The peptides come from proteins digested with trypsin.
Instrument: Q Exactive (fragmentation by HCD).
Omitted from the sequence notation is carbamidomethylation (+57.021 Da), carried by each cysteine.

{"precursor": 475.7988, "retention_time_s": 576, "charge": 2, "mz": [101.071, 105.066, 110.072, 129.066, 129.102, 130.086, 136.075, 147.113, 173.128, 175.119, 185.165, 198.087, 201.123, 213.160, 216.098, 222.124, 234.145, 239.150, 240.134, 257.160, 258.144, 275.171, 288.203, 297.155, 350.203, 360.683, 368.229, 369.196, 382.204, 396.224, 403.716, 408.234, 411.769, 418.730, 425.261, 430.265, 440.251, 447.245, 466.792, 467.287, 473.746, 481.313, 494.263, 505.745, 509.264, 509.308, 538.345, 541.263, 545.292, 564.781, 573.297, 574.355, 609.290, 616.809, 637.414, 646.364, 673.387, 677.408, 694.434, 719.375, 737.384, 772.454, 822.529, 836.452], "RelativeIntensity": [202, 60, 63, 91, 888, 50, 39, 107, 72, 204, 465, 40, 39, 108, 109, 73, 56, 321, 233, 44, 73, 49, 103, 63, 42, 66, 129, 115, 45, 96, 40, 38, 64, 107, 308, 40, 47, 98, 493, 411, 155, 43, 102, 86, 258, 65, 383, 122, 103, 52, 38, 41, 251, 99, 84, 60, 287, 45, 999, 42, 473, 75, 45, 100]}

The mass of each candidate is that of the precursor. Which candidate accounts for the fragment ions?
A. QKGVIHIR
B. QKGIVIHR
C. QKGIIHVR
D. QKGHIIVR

A, QKGVIHIR. The counts of b and y ions that match are 9 for A, 7 for B, 7 for C and 7 for D.

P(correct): 99%
Explained peaks: 101.071 = a1+; 110.072 = Imm-H; 175.119 = y1+; 239.150 = b2-H2O+; 240.134 = b2-NH3+; 257.160 = b2+; 288.203 = y2+; 297.155 = b3-NH3+; 396.224 = b4-NH3+; 408.234 = y3-NH3+; 411.769 = y7++; 425.261 = y3+; 466.792 = parent-H2O++; 467.287 = parent-NH3++; 509.308 = b5-NH3+; 538.345 = y4+; 637.414 = y5+; 646.364 = b6-NH3+; 677.408 = y6-NH3+; 694.434 = y6+; 822.529 = y7+
Probably mixed in: IVKDLM[Oxidation]SK/2 at m/z 475.27, with 147.113 = y1+; 213.160 = b2+; 234.145 = y2+; 494.263 = y4+; 609.290 = y5+; 737.384 = y6+; 836.452 = y7+